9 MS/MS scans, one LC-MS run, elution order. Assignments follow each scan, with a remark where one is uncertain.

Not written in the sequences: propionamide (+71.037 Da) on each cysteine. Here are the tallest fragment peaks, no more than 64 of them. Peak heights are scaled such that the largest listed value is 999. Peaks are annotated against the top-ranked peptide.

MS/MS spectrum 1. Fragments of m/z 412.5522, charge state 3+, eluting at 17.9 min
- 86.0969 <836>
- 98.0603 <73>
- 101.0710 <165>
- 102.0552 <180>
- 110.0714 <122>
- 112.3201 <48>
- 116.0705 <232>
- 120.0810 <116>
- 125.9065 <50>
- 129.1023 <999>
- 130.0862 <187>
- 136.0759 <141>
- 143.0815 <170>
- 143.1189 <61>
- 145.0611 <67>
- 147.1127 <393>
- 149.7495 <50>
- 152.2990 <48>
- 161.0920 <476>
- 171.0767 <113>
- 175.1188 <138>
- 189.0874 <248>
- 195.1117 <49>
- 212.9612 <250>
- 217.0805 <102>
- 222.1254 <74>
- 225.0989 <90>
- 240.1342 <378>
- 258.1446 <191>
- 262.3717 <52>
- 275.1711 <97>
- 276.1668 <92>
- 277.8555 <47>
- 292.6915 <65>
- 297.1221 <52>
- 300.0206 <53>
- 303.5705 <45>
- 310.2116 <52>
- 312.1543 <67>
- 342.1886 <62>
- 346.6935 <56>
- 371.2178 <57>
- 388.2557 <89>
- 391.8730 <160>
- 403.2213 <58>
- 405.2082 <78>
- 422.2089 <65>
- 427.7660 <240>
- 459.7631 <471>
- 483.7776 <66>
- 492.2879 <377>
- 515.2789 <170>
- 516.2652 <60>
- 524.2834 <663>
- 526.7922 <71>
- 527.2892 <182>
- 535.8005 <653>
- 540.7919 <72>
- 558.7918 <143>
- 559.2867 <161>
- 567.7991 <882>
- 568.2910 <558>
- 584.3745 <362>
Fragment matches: 86.0969 imm L/I, 101.0710 imm Q, 102.0552 imm E, 129.1023 y1-18, 130.0862 y1-17, 147.1127 y1, 161.0920 a2, 171.0767 b2-18, 189.0874 b2, 217.0805 internal-SE, 258.1446 y2-17, 275.1711 y2, 342.1886 b6-17^2+, 403.2213 y6^2+, 422.2089 y3, 427.7660 y7-64^2+, 459.7631 y7^2+, 492.2879 y8-64^2+, 515.2789 y8-18^2+, 524.2834 y8^2+, 535.8005 y9-64^2+, 558.7918 y9-18^2+, 559.2867 y9-17^2+, 567.7991 y9^2+
Call: TSELRLNM(+15.99)QK (99%)
Theoretical neutral mass: 1234.6340 Da
Precursor error: +0.6 ppm
Measured neutral mass: 1234.635 Da
Order not shown by the fragments: R5-N7

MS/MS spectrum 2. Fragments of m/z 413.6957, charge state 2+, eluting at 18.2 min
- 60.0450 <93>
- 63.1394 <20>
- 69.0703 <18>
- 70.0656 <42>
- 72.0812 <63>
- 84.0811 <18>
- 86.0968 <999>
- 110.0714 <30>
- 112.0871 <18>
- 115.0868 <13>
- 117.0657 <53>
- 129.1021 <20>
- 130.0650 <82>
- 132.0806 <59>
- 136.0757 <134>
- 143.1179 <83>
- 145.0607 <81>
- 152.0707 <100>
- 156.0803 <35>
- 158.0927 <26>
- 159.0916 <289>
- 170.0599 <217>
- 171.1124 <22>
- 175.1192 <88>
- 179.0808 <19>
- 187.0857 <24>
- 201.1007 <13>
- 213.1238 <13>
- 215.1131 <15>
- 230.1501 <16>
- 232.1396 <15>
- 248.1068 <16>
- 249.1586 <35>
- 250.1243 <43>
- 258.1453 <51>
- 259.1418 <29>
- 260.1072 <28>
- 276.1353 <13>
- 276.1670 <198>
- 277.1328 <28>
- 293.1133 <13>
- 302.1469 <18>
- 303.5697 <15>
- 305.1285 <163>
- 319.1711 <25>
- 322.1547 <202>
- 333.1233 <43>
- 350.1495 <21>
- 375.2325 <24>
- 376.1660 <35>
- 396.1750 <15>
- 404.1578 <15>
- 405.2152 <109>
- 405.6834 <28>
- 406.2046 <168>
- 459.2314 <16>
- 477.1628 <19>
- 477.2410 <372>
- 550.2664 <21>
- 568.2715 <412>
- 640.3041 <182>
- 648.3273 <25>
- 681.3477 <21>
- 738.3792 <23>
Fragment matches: 60.0450 imm S, 112.0871 imm R-17, 136.0757 imm Y, 158.0927 y1-17, 159.0916 imm W, 175.1192 y1, 215.1131 y2-17, 232.1396 y2, 302.1469 y3-17, 319.1711 y3, 322.1547 a2, 350.1495 b2, 406.2046 y4, 459.2314 y5-18, 477.2410 y5, 640.3041 y6
Call: WYASSGR (99%)
Theoretical neutral mass: 825.3770 Da
Precursor error: -0.1 ppm
Measured neutral mass: 825.377 Da
Order not shown by the fragments: none

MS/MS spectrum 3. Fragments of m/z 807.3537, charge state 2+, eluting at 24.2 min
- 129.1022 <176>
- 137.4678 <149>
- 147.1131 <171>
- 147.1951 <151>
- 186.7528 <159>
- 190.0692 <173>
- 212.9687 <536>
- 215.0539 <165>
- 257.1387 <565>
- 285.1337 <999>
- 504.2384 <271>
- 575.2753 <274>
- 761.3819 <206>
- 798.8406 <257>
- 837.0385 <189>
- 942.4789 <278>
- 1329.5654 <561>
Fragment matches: 129.1022 y1-18, 147.1131 y1, 257.1387 a2, 285.1337 b2, 504.2384 y4, 575.2753 y5, 761.3819 y7, 798.8406 precursor-17^2+, 1329.5654 y12
Call: HFGCSSYSVANNEK (90%)
Theoretical neutral mass: 1612.6940 Da
Precursor error: -0.7 ppm
Measured neutral mass: 1612.693 Da
Order not shown by the fragments: H1-F2, G3-Y7, S8-V9, N11-E13

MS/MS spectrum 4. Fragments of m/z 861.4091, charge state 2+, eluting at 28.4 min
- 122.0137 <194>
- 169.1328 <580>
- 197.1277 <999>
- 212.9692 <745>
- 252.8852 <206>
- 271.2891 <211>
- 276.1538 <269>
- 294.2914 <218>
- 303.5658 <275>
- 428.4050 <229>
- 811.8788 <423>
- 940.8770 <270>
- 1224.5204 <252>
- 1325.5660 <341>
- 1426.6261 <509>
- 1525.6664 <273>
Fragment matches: 169.1328 a2, 197.1277 b2, 276.1538 y2, 811.8788 y15^2+, 1224.5204 y11, 1325.5660 y12, 1426.6261 y13, 1525.6664 y14
Call: VPVTTNTTDSVSDEEK (90%)
Theoretical neutral mass: 1720.8003 Da
Precursor error: +1.9 ppm
Measured neutral mass: 1720.804 Da
Order not shown by the fragments: N6-E14, E15-K16

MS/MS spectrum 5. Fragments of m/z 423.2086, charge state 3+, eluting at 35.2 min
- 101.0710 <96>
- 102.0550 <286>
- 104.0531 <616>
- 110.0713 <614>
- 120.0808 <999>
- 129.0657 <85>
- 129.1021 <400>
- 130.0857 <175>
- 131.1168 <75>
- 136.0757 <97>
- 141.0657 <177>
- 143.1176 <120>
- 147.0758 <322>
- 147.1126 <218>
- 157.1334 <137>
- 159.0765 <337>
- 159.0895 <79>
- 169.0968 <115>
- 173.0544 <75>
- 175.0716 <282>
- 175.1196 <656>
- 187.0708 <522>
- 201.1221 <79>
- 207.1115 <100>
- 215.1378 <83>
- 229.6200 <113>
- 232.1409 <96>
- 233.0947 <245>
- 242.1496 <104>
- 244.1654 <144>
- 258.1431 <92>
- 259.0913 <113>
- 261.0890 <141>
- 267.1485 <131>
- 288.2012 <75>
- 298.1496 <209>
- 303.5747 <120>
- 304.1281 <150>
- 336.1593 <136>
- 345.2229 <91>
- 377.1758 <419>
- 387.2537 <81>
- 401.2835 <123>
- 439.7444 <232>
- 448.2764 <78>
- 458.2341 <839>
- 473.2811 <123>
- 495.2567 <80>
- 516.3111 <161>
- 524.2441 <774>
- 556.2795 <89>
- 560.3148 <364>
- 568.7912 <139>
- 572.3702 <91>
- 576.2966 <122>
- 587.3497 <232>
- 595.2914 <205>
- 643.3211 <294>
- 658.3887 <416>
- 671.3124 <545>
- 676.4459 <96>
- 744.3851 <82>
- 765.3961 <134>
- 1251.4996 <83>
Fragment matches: 102.0550 imm E, 104.0531 imm M, 110.0713 imm H, 175.1196 y1, 229.6200 y4^2+, 233.0947 a2, 261.0890 b2, 298.1496 y5^2+, 439.7444 y8^2+, 458.2341 y4, 495.2567 y9-18^2+, 568.7912 y10^2+, 595.2914 y5, 765.3961 y7
Call: MEELGLHPADR (99%)
Theoretical neutral mass: 1266.6027 Da
Precursor error: +1.0 ppm
Measured neutral mass: 1266.604 Da
Order not shown by the fragments: G5-L6, P8-D10
Another precursor seems to contribute: GEAADLLR (2+), giving 187.0708 b2, 288.2012 y2, 401.2835 y3, 516.3111 y4, 587.3497 y5, 658.3887 y6

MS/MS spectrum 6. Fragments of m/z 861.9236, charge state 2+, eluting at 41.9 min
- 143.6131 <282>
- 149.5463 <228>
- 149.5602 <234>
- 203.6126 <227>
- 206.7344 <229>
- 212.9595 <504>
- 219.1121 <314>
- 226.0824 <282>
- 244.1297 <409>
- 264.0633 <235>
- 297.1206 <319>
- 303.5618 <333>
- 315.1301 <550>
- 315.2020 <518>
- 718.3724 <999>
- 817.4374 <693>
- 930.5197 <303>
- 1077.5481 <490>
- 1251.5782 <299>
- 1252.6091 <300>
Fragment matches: 244.1297 b3, 718.3724 y7, 817.4374 y8, 930.5197 y9, 1077.5481 y10
Call: VSGVECM(+15.99)IVANDATVK (90%)
Theoretical neutral mass: 1721.8328 Da
Precursor error: -0.1 ppm
Measured neutral mass: 1721.833 Da
Order not shown by the fragments: V1-G3, V4-C6, A10-K16

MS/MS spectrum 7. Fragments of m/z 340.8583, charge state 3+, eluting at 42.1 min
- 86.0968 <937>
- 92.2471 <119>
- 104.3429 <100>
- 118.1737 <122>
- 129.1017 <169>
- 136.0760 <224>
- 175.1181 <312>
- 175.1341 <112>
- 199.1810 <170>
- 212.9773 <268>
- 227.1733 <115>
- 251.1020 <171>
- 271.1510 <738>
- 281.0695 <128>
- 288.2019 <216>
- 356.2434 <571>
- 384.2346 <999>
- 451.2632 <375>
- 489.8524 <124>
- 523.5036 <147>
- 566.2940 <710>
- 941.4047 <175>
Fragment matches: 86.0968 imm L/I, 136.0760 imm Y, 175.1181 y1, 271.1510 b2, 288.2019 y2, 356.2434 a3, 384.2346 b3, 451.2632 y3, 566.2940 y4
Call: RNLADYLR (99%)
Theoretical neutral mass: 1019.5512 Da
Precursor error: +1.8 ppm
Measured neutral mass: 1019.553 Da
Order not shown by the fragments: R1-N2

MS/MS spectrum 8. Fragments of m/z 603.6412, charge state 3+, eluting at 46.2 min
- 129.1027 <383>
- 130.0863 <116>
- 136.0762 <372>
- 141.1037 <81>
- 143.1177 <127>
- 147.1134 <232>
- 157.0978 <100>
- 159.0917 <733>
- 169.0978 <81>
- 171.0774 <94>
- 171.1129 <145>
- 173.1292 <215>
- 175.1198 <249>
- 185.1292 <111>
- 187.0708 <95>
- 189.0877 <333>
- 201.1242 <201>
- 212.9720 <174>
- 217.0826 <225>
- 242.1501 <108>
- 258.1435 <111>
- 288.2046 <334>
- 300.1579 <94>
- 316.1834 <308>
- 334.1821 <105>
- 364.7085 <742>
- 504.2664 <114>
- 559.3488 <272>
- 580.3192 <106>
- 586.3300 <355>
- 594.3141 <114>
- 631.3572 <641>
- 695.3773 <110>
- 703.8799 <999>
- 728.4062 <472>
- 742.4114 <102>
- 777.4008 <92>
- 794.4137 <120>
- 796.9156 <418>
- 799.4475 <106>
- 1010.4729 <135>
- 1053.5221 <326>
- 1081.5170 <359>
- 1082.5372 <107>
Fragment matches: 136.0762 imm Y, 141.1037 internal-AP-28, 159.0917 imm W, 169.0978 internal-AP, 175.1198 y1, 189.0877 a2, 217.0826 b2, 316.1834 y5^2+, 364.7085 y6^2+, 504.2664 y9-17^2+, 631.3572 y5, 695.3773 y12-17^2+, 703.8799 y12^2+, 728.4062 y6, 796.9156 y13^2+, 799.4475 y7, 1010.4729 b8, 1081.5170 b9
Call: SEWPREPQAPPYVPR (90%)
Theoretical neutral mass: 1807.9006 Da
Precursor error: +0.7 ppm
Measured neutral mass: 1807.902 Da
Order not shown by the fragments: S1-E2, P4-Q8, P11-P14

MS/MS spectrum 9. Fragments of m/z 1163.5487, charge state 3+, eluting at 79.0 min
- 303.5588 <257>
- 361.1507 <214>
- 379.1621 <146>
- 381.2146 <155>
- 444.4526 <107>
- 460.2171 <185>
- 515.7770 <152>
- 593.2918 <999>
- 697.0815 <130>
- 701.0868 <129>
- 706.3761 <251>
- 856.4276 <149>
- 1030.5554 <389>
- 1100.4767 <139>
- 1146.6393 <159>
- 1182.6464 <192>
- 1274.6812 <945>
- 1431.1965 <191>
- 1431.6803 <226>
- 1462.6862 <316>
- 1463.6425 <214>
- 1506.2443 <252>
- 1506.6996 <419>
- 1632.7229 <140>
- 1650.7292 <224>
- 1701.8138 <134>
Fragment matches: 361.1507 b4-18, 379.1621 b4, 381.2146 y3, 460.2171 b5-18, 515.7770 y9^2+, 593.2918 y5, 706.3761 y6, 1030.5554 y9, 1274.6812 y11, 1462.6862 y28^2+
Call: SFGSVSPSSSGFSSPHSGSTM(+15.99)SIPFPNIIPDFSK (60%) / other (40%)
Measured neutral mass: 3487.624 Da

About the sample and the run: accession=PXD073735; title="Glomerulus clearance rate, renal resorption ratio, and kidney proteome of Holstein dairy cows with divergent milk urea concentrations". Sample source (organism): Bos taurus. Recorded for this sample: strain: German Holstein; material: kidney cortex and medulla; medium: total mixed ration, 15% crude protein. Protease used: trypsin. Data acquired on Q Exactive HF.